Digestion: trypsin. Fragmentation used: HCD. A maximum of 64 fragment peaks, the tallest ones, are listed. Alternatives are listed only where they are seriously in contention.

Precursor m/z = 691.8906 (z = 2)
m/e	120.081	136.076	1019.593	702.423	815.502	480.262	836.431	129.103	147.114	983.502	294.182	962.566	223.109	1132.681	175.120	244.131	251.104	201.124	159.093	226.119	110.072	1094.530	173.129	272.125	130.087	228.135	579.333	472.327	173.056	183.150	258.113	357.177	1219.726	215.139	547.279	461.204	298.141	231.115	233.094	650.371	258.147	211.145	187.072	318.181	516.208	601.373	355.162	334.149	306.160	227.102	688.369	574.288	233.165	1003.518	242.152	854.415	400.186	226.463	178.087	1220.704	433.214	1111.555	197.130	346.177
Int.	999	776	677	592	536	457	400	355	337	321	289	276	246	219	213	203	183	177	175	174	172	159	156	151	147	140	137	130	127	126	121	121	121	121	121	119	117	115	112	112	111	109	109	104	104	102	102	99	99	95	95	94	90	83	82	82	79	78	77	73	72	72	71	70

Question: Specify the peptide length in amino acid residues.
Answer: 12 amino acid residues.

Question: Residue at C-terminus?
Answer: Arginine (R)

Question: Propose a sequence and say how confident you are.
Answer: YSIGFITEAILR
Est. probability: 0.99

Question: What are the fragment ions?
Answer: y1 (175.12) | y4 (472.33) | y5 (601.37) | y6 (702.42) | y7 (815.50) | y8 (962.57) | y9 (1019.59) | y10 (1132.68) | b2 (251.10) | b2-H2O (233.09) | b3-H2O (346.18) | a2 (223.11) | internal-SI-CO (173.13) | internal-IT-H2O (197.13) | internal-SI (201.12) | internal-IT (215.14) | internal-SIG (258.15) | internal-IGF (318.18) | immonium F (120.08) | immonium Y (136.08)

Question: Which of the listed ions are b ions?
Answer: b2.

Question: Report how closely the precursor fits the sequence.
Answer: Against the calculated m/z of 691.8876, the error is +4.4 ppm.

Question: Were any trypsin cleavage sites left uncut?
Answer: Zero missed sites.